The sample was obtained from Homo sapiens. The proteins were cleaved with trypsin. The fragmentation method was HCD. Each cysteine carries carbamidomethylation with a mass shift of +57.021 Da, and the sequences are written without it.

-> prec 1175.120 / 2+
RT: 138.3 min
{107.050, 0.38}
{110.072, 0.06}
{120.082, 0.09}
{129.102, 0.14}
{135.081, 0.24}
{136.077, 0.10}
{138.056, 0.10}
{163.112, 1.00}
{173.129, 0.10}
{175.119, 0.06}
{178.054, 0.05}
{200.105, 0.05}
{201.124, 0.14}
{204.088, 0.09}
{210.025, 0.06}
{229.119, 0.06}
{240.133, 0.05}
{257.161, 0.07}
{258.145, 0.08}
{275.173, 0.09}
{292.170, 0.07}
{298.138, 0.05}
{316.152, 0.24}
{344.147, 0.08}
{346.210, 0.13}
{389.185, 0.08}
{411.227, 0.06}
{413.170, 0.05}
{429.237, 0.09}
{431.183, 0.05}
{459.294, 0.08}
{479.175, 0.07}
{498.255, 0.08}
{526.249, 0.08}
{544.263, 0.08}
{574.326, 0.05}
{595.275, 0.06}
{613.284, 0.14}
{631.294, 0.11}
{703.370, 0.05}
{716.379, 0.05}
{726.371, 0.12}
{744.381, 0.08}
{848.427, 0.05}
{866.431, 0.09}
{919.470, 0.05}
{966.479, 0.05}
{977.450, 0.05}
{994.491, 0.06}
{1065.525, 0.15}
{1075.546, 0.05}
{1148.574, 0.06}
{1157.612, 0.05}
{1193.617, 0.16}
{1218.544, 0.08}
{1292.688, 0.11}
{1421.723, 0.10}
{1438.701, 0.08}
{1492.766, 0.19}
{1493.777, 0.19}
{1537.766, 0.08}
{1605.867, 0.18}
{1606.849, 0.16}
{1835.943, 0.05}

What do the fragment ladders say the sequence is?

In neutral form, the 2+ precursor at m/z 1175.120 has a mass of 2348.225 Da.

y series, read from the C-terminus, beginning at water plus a proton (19.018):
y2 275.173: +256.155 = a gap (could be K + Q, in either order)
y3 346.210: +71.037 = A
y4 459.294: +113.084 = L/I
y5 574.326: +115.032 = D
y6 703.370: +129.044 = E
y7 866.431: +163.061 = Y
y8 994.491: +128.060 = Q
y9 1065.525: +71.034 = A
y10 1193.617: +128.092 = K
y11 1292.688: +99.071 = V
y12 1421.723: +129.035 = E
y13 1492.766: +71.043 = A
y14 1605.867: +113.101 = L/I
Taking the last y ion from MH+ leaves 743.37 = an open gap

Take a proton (1.007) as the start and read the b series from the N-terminus:
b2 201.124: +200.117 = a gap (could be L/I + S, or T + V, in either order)
b3 316.152: +115.028 = D
b4 429.237: +113.085 = L/I
b5 544.263: +115.026 = D
b6 631.294: +87.031 = S
b7 744.381: +113.087 = L/I

Together the steps give [gap 200.117]DLDSLLAEVKAQYEDLA[gap 256.155], with each open stretch written as its mass. Any L could be I.

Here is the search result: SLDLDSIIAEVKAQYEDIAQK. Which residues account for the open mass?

- SL: calculated 200.116, observed 200.117
- QK: calculated 256.154, observed 256.155
Its calculated mass is 2348.211 Da, and the precursor gives 2348.225.

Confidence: 90%
Ion assignments: 129.10 [y1-H2O], 136.08 [Y immonium], 173.13 [a2], 200.11 [int AQ], 201.12 [b2], 229.12 [int LD], 257.16 [y2-H2O], 258.15 [y2-NH3], 275.17 [y2], 298.14 [b3-H2O], 316.15 [b3], 344.15 [int DLD], 346.21 [y3], 411.23 [b4-H2O], 429.24 [b4], 459.29 [y4], 526.25 [b5-H2O], 544.26 [b5], 574.33 [y5], 613.28 [b6-H2O], 631.29 [b6], 703.37 [y6], 726.37 [b7-H2O], 744.38 [b7], 848.43 [y7-H2O], 866.43 [y7], 977.45 [y8-NH3], 994.49 [y8], 1065.53 [y9], 1193.62 [y10], 1292.69 [y11], 1421.72 [y12], 1492.77 [y13], 1493.78 [y13 iso1], 1605.87 [y14]